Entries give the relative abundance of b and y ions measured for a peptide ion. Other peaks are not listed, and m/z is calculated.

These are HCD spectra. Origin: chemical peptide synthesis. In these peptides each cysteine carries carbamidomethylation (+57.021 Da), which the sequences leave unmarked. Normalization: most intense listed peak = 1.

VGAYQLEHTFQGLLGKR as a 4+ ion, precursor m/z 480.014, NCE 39
157.0972 <0.522> <b2>
175.1190 <1.000> <y1>
228.1343 <0.123> <b3>
360.2354 <0.562> <y3>
473.3195 <0.597> <y4>
510.3035 <0.130> <y9++>
578.8329 <0.376> <y10++>
586.4035 <0.133> <y5>
643.4250 <0.799> <y6>
699.8962 <0.203> <y12++>
771.4835 <0.349> <y7>
845.4572 <0.193> <y14++>
918.5519 <0.513> <y8>
1019.5997 <0.669> <y9>
1156.6586 <0.240> <y10>
1285.7012 <0.198> <y11>

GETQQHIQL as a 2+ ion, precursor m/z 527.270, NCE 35
132.1019 <0.306> <y1>
187.0713 <1.000> <b2>
260.1605 <0.208> <y2>
288.1190 <0.140> <b3>
341.1512 <0.061> <b6++>
373.2445 <0.061> <y3>
397.6932 <0.048> <b7++>
416.1776 <0.033> <b4>
434.2378 <0.049> <y7++>
461.7225 <0.024> <b8++>
510.3035 <0.361> <y4>
544.2361 <0.042> <b5>
638.3621 <0.208> <y5>
681.2951 <0.241> <b6>
766.4206 <0.215> <y6>
794.3792 <0.201> <b7>
867.4683 <0.378> <y7>
922.4377 <0.067> <b8>

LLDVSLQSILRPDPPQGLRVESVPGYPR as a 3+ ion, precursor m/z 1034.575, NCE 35
175.1190 <0.017> <y1>
227.1754 <0.012> <b2>
272.1717 <0.014> <y2>
342.2024 <0.027> <b3>
528.3028 <0.005> <b5>
589.3093 <0.013> <y5>
665.3673 <0.005> <y12++>
775.4097 <0.019> <y7>
777.9230 <0.009> <y14++>
826.4493 <1.000> <y15++>
904.4523 <0.006> <y8>
932.4892 <0.007> <y17++>
1003.5208 <0.014> <y9>
1010.5398 <0.009> <y18++>
1159.6218 <0.007> <y10>
1238.7467 <0.008> <b11>
1380.7614 <0.011> <y25++>
1450.8264 <0.298> <b13>

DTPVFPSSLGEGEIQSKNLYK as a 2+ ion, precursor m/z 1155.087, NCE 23
310.1761 <0.074> <y2>
314.1347 <0.058> <b3>
413.2031 <0.274> <b4>
560.2715 <0.408> <b5>
875.4545 <0.805> <y16++>
944.4724 <0.064> <b9>
948.9887 <0.453> <y17++>
1047.0493 <1.000> <y19++>
1082.0338 <0.074> <b20++>
1097.5731 <0.375> <y20++>
1130.5364 <0.063> <b11>
1179.6368 <0.089> <y10>
1365.7009 <0.174> <y12>
1478.7849 <0.091> <y13>
1749.9017 <0.685> <y16>
1896.9702 <0.068> <y17>

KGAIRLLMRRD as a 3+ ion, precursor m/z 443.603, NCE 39
134.0448 <0.408> <y1>
186.1237 <0.164> <b2>
257.1608 <0.065> <b3>
263.6766 <0.048> <b5++>
289.1474 <0.100> <y4++>
290.1459 <0.748> <y2>
345.6894 <0.082> <y5++>
370.2449 <0.137> <b4>
402.2314 <0.518> <y6++>
442.2809 <0.086> <b8++>
446.2470 <0.083> <y3>
572.3426 <0.252> <y9++>
577.2875 <0.062> <y4>
600.8533 <1.000> <y10++>
803.4556 <0.089> <y6>